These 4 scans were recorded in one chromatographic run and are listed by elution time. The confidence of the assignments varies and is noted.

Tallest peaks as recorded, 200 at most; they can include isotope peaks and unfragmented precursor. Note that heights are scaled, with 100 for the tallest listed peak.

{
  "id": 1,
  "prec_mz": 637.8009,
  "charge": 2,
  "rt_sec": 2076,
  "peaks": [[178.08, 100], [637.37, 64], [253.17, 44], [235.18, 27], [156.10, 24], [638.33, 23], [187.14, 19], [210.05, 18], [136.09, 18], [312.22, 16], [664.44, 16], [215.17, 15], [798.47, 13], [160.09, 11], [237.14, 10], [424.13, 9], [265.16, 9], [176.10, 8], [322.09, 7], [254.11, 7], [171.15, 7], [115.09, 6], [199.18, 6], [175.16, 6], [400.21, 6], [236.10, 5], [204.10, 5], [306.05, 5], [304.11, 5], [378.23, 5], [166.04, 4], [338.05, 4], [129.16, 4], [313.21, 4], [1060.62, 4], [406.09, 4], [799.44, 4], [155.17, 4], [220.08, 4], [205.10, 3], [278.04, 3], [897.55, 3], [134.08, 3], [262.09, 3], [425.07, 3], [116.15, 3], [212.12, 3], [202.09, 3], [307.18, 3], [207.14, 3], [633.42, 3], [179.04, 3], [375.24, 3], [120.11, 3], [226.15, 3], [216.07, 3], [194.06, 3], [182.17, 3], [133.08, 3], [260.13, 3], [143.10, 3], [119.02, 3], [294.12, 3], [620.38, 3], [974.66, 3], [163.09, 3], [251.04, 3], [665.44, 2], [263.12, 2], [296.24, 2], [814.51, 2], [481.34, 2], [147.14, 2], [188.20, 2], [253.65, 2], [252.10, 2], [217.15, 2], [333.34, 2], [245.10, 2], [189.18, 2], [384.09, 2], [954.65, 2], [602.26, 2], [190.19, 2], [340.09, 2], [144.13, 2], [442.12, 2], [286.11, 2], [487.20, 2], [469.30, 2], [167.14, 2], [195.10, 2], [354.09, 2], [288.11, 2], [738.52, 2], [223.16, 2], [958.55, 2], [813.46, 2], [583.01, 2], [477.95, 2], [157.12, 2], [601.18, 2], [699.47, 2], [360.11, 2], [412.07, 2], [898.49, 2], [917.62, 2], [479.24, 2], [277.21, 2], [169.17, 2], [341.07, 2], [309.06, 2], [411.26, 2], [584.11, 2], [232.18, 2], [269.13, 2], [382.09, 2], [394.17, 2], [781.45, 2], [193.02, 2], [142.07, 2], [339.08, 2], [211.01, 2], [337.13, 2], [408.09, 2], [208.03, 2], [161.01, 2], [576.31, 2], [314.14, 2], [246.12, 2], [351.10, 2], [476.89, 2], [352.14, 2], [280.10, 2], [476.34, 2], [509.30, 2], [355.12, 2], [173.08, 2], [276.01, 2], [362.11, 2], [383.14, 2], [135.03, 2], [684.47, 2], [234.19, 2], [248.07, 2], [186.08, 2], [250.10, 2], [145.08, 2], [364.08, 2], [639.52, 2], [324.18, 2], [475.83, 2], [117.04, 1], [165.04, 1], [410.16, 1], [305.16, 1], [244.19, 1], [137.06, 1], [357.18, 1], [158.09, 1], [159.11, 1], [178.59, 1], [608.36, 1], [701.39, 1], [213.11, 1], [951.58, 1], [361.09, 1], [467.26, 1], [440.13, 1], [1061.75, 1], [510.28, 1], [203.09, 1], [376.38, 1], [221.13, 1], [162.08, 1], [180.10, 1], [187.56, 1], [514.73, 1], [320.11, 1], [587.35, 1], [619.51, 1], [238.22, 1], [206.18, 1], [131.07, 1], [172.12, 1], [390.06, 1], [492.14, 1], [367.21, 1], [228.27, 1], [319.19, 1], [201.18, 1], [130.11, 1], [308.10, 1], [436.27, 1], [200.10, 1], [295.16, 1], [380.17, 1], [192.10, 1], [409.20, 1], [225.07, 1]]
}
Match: TLYVPNC(cam)DHR
Confidence: 0.40
Competing matches: -
Marked peaks: {"175.16": "y1", "312.22": "y2", "798.47": "y6", "897.55": "y7", "1060.62": "y8", "215.17": "b2", "378.23": "b3", "187.14": "a2", "136.09": "Imm-Y", "799.44": "y6 M+1", "898.49": "y7 M+1", "1061.75": "y8 M+1"}

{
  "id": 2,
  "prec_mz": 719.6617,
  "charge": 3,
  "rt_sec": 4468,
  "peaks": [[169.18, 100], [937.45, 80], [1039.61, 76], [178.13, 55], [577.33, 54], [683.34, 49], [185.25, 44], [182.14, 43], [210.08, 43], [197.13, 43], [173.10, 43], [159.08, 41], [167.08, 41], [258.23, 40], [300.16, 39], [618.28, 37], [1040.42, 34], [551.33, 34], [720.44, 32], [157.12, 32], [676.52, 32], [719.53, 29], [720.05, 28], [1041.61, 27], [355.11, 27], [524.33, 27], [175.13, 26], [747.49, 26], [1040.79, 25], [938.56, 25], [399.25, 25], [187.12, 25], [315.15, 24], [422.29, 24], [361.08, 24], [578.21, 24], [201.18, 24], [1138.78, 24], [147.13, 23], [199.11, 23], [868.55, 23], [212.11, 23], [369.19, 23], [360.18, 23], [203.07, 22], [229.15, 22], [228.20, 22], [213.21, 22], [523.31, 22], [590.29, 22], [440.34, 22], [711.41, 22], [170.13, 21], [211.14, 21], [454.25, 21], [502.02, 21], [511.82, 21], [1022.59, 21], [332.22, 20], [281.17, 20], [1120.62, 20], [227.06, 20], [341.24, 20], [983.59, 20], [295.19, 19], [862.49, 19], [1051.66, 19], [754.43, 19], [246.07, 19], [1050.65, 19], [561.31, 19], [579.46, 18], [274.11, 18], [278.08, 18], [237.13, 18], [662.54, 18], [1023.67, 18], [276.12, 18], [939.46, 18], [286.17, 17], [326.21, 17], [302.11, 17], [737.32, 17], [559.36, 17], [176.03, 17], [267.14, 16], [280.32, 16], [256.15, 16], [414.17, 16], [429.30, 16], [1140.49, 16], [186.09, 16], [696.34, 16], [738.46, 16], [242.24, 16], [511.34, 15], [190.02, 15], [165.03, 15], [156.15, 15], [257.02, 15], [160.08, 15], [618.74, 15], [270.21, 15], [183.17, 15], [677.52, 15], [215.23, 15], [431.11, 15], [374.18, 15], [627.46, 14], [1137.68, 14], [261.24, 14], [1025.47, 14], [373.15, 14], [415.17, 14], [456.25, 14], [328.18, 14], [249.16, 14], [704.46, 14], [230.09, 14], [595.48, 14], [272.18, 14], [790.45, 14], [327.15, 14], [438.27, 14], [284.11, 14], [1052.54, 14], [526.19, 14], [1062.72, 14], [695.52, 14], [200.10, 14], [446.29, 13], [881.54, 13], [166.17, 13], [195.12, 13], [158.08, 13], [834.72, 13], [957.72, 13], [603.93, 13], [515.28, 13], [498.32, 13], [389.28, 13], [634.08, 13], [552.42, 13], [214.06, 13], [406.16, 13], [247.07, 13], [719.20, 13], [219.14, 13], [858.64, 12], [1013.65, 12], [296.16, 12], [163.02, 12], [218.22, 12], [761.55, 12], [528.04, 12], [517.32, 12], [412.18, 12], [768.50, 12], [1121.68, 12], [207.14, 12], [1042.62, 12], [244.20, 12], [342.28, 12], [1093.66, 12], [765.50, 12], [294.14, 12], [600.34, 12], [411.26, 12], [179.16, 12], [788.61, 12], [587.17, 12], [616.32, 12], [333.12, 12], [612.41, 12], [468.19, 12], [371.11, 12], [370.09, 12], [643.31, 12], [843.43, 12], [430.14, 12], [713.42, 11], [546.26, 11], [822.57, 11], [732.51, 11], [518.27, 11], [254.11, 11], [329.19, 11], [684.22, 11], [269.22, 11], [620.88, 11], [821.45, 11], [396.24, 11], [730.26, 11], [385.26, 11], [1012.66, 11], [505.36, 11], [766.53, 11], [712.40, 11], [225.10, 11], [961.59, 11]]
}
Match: FFEH(cam)FGDLSSADAVMNNAK
Confidence: 0.45
Competing matches: FFE(cam)HFGDLSSADAVMNNAK (0.10); (cam)-FFEHFGDLSSADAVMNNAK (0.10); FFEHFGD(cam)LSSADAVMNNAK (0.10)
Marked peaks (top candidate): {"147.13": "y1", "218.22": "y2", "332.22": "y3", "446.29": "y4", "577.33": "y5", "676.52": "y6", "747.49": "y7", "862.49": "y8", "295.19": "b2", "618.28": "b4", "937.45": "b7", "578.21": "y5 M+1", "677.52": "y6 M+1", "938.56": "b7 M+1"}

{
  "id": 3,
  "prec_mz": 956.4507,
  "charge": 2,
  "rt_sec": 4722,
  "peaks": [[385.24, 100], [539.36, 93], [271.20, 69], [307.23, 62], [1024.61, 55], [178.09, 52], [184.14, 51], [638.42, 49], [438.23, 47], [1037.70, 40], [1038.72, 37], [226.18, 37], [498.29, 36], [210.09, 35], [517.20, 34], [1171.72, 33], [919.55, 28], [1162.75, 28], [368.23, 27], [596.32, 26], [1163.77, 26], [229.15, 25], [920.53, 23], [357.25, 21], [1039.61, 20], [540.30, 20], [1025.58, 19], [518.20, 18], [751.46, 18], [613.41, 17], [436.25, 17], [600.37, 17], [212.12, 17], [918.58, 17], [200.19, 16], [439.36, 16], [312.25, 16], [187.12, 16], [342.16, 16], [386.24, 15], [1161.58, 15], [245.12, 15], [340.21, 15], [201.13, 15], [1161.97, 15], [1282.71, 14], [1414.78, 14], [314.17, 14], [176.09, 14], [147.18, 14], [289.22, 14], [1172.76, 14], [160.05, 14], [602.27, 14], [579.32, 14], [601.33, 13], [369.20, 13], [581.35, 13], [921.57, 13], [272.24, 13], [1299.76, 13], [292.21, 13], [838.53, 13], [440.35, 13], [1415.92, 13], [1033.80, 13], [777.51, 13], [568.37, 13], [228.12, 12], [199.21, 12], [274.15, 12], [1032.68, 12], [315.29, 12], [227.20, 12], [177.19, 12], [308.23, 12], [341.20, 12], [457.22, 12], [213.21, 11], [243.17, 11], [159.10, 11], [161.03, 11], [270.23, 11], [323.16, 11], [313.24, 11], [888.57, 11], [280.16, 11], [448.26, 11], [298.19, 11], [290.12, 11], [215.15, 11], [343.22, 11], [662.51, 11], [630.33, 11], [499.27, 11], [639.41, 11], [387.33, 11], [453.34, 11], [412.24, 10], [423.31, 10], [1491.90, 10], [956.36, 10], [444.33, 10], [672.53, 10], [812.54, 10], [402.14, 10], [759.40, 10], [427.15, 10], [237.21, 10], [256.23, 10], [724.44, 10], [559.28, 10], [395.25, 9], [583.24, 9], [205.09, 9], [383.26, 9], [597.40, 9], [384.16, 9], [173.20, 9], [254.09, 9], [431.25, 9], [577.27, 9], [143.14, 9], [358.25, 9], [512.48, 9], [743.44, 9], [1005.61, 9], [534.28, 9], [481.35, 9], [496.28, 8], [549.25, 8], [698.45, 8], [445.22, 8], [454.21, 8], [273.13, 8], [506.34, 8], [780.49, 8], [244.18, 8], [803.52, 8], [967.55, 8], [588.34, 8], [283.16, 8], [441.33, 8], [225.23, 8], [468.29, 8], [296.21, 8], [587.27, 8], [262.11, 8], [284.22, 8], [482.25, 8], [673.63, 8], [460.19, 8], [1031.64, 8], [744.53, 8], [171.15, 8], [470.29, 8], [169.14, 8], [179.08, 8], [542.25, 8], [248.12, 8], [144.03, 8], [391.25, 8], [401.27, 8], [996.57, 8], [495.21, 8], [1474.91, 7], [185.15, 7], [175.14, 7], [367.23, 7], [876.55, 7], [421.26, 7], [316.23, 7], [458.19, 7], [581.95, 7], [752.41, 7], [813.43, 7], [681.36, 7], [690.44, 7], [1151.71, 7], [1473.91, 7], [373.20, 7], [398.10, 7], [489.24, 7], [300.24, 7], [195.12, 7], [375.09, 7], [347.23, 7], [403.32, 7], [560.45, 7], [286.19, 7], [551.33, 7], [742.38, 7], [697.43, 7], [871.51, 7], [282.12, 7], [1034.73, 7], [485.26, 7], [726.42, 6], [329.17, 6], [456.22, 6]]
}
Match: (cam)-VNNLDQFGESIVTMC(cam)K
Confidence: 0.70
Competing matches: -
Marked peaks: {"147.18": "y1", "307.23": "y2", "438.23": "y3", "539.36": "y4", "638.42": "y5", "751.46": "y6", "838.53": "y7", "967.55": "y8", "1024.61": "y9", "1171.72": "y10", "1299.76": "y11", "1414.78": "y12", "271.20": "b2", "385.24": "b3", "498.29": "b4", "613.41": "b5", "888.57": "b7", "1161.58": "b10", "1474.91": "b13", "289.22": "y2-H2O", "421.26": "y3-NH3", "1282.71": "y11-NH3", "367.23": "b3-H2O", "368.23": "b3-NH3", "481.35": "b4-NH3", "596.32": "b5-NH3", "724.44": "b6-NH3", "871.51": "b7-NH3", "243.17": "a2", "357.25": "a3", "470.29": "a4", "386.24": "b3 M+1", "439.36": "y3 M+1", "499.27": "b4 M+1", "540.30": "y4 M+1", "597.40": "b5-NH3 M+1", "639.41": "y5 M+1", "752.41": "y6 M+1", "1025.58": "y9 M+1", "1172.76": "y10 M+1", "1415.92": "y12 M+1"}

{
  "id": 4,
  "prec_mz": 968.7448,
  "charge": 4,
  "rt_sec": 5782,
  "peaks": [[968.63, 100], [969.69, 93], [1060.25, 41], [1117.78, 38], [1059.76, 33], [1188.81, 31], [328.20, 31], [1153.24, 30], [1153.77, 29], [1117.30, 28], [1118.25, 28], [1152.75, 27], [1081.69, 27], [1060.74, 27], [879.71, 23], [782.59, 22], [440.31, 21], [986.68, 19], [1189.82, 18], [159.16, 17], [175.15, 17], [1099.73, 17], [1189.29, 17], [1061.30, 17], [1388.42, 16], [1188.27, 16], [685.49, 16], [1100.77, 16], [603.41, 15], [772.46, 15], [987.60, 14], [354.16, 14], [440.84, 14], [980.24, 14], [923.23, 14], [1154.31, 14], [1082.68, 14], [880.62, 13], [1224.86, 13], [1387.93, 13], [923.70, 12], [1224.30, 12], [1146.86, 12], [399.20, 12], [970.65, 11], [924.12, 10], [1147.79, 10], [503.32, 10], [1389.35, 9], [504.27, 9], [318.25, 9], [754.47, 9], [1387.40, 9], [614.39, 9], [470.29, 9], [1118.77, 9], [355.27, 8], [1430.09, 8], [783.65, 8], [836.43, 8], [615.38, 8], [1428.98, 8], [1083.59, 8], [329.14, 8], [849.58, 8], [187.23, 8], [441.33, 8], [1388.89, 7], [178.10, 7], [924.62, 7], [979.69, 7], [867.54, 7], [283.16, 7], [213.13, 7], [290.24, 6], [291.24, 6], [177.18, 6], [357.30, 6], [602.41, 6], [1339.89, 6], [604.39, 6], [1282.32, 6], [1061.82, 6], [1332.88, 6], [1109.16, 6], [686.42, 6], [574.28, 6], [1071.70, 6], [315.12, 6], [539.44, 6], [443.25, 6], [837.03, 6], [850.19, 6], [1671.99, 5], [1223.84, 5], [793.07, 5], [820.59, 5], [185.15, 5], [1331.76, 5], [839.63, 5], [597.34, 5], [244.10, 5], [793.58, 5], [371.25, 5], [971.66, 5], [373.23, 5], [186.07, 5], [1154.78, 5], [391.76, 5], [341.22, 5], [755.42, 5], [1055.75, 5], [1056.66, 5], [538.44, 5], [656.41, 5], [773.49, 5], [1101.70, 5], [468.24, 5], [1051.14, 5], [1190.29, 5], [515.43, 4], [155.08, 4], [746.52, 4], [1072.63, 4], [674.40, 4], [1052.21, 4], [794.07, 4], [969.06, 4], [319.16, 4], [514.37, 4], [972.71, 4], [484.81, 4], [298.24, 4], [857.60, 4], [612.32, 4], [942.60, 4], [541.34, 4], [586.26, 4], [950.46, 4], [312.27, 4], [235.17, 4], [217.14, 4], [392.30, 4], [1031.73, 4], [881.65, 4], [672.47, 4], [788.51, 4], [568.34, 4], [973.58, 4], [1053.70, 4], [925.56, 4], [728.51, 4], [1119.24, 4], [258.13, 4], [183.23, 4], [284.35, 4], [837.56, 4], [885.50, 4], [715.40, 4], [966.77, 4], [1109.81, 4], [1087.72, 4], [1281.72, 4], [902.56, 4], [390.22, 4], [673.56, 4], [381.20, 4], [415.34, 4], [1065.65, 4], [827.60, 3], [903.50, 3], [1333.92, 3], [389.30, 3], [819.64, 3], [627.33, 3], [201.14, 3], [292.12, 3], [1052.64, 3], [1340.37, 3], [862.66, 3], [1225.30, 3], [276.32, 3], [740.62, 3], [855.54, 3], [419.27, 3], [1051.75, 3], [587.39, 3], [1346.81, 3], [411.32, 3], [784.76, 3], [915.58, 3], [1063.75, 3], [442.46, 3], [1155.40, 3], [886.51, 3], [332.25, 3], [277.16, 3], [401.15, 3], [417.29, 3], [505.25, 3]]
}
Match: TDHPYASLTLPDDAAADC(cam)LFLRPGQPGLPPFLLHR
Confidence: 0.99
Competing matches: -
Modified residues: carbamidomethylation on C18
Formula: C176H267N47O50S
Marked peaks: {"175.15": "y1", "312.27": "y2", "538.44": "y4", "782.59": "y6", "879.71": "y7", "1146.86": "y10", "1428.98": "y13", "923.23": "y16++", "979.69": "y17++", "1059.76": "y18++", "1117.30": "y19++", "1152.75": "y20++", "1188.27": "y21++", "1223.84": "y22++", "1387.40": "y25++", "354.16": "b3", "614.39": "b5", "772.46": "b7", "885.50": "b8", "986.68": "b9", "1099.73": "b10", "820.59": "b16++", "862.66": "y7-NH3", "1031.73": "y9-H2O", "754.47": "b7-H2O", "867.54": "b8-H2O", "1081.69": "b10-H2O", "685.49": "b6 or y5", "755.42": "b7-H2O M+1", "773.49": "b7 M+1", "783.65": "y6 M+1", "880.62": "y7 M+1", "987.60": "b9 M+1", "1082.68": "b10-H2O M+1", "1147.79": "y10 M+1", "1430.09": "y13 M+1"}

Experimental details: The peptides result from digestion with trypsin. Precursors were fragmented using HCD. Fragments were measured at unit resolution, so match them within 0.5 m/z.